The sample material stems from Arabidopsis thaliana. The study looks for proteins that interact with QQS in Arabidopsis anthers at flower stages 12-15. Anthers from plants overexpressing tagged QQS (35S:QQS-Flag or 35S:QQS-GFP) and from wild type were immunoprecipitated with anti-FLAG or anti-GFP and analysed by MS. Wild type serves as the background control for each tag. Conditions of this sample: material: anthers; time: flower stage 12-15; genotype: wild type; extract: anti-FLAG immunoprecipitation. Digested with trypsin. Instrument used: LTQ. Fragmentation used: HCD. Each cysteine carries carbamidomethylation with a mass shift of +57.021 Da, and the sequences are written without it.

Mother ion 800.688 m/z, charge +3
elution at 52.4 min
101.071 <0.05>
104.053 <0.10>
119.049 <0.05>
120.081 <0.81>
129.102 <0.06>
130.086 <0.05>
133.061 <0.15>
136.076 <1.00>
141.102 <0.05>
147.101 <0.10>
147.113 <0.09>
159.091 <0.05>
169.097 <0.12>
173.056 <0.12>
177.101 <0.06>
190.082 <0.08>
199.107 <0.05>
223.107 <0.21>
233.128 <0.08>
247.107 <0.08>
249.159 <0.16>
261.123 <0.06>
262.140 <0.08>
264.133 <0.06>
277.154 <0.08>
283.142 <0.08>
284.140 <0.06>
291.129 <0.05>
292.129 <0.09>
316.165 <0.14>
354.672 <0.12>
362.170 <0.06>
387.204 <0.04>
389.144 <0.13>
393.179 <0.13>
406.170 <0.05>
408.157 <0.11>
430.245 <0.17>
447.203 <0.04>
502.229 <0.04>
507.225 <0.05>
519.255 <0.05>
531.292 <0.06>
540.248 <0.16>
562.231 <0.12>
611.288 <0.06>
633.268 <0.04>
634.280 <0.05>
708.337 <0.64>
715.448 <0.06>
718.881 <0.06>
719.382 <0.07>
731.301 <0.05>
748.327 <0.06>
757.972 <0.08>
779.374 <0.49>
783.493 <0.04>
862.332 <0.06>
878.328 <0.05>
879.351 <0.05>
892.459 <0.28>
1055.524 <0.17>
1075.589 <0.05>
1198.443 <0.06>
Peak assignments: 101.071 is a1; 104.053 is imm. M; 120.081 is imm. F; 129.102 is y1-H2O; 130.086 is y1-NH3; 136.076 is imm. Y; 141.102 is int. AP-CO; 147.113 is y1; 169.097 is int. AP; 173.056 is int. DG; 249.159 is int. YI-CO; 262.140 is y2; 264.133 is a2; 277.154 is int. YI; 292.129 is b2; 316.165 is int. PAF; 354.672 is y6²⁺; 387.204 is int. APAF; 389.144 is b3-NH3; 393.179 is y3; 406.170 is b3; 447.203 is int. PAFM; 502.229 is b4-NH3; 519.255 is b4; 540.248 is y4; 562.231 is int. PAFMD; 611.288 is y5; 634.280 is b5; 708.337 is y6; 731.301 is b6-NH3; 748.327 is b6; 779.374 is y7; 862.332 is b7-NH3; 892.459 is y8; 1055.524 is y9; 1198.443 is b10
Call: QYNLDNMM[Oxidation]DGFYIAPAFMDK
Chance of being right: 65%
Alternative assignments: QYNLDNM[Oxidation]MDGFYIAPAFMDK 25%
The fragments leave the site open.
Precursor neutral mass: 2399.042 Da